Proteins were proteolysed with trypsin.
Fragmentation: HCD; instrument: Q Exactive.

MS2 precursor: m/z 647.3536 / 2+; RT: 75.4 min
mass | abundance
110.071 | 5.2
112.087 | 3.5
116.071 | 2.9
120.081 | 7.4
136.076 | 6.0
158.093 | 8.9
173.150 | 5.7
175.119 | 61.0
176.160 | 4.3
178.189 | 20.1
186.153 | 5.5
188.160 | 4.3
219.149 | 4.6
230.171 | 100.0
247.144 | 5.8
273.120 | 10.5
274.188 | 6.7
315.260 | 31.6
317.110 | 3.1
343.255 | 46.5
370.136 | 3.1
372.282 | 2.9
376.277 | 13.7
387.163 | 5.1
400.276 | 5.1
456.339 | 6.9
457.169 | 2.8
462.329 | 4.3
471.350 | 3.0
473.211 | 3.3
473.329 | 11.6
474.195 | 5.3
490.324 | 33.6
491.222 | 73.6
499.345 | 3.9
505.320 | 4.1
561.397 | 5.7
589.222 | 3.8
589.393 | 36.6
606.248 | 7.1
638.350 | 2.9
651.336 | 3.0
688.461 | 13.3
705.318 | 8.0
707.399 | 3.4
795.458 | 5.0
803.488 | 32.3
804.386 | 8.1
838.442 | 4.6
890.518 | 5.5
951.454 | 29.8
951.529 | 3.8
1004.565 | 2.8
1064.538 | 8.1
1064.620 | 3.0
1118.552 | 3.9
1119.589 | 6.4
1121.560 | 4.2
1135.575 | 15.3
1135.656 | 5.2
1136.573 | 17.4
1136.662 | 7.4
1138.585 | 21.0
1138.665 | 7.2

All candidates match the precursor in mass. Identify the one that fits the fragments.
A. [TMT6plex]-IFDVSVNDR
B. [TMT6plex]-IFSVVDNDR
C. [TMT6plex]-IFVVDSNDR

C. Per candidate, the matched b and y ions number 8 for A, 8 for B and 14 for C.

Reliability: near certain
Ion assignments:
  112.087 R-NH3 immonium
  120.081 F immonium
  158.093 y1-NH3
  175.119 y1
  219.149 int FV-CO
  230.171 tag ion
  247.144 int FV
  273.120 y2-NH3
  315.260 a1
  317.110 int DSN
  343.255 b1
  387.163 y3-NH3
  462.329 a2
  473.211 y4-H2O
  474.195 y4-NH3
  490.324 b2
  491.222 y4
  561.397 a3
  589.222 y5-NH3
  589.393 b3
  606.248 y5
  638.350 precursor-H2O(2+)
  688.461 b4
  705.318 y6
  803.488 b5
  804.386 y7
  890.518 b6
  951.454 y8
  1004.565 b7
  1119.589 b8